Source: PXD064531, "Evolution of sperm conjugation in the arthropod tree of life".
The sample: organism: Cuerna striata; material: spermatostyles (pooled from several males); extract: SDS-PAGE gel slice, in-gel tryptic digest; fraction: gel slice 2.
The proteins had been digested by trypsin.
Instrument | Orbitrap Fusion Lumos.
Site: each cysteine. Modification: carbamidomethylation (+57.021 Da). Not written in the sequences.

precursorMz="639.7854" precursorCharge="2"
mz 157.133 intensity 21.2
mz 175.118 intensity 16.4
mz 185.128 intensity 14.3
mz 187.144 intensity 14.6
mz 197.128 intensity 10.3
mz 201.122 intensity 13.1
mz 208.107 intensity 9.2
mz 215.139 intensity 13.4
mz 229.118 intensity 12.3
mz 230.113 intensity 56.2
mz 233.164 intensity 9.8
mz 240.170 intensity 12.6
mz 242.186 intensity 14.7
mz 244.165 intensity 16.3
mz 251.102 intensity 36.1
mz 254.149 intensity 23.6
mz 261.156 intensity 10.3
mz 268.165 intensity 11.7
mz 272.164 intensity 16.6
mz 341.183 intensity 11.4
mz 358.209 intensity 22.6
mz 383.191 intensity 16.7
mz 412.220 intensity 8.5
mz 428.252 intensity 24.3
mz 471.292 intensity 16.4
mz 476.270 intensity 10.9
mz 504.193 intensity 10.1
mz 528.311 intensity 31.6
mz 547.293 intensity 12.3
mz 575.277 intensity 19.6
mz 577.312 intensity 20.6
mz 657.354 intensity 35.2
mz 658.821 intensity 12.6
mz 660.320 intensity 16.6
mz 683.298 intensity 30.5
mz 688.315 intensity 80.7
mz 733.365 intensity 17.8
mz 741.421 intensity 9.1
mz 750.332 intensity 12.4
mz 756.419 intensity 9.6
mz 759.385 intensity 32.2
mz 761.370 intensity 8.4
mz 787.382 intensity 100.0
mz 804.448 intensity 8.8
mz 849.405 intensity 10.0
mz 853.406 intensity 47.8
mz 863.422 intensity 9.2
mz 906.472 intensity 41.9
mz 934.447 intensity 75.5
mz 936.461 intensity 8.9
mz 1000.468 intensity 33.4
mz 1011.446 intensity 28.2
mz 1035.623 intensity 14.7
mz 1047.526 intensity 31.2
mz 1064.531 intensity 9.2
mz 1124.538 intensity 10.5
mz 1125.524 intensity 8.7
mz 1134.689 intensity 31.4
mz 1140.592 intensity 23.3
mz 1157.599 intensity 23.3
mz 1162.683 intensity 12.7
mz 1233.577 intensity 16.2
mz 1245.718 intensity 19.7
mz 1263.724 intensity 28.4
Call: DYFGLTYEDR
Certainty: 0.90
Next best: none close
Calculated mass: 1277.5564 Da; Precursor error: -0.1 ppm; Bond coverage: 4 of 9; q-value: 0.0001; Measured neutral mass: 1277.556 Da
Marked peaks: 175.118 is y1; 251.102 is a2; 683.298 is y5; 853.406 is y7; 1000.468 is y8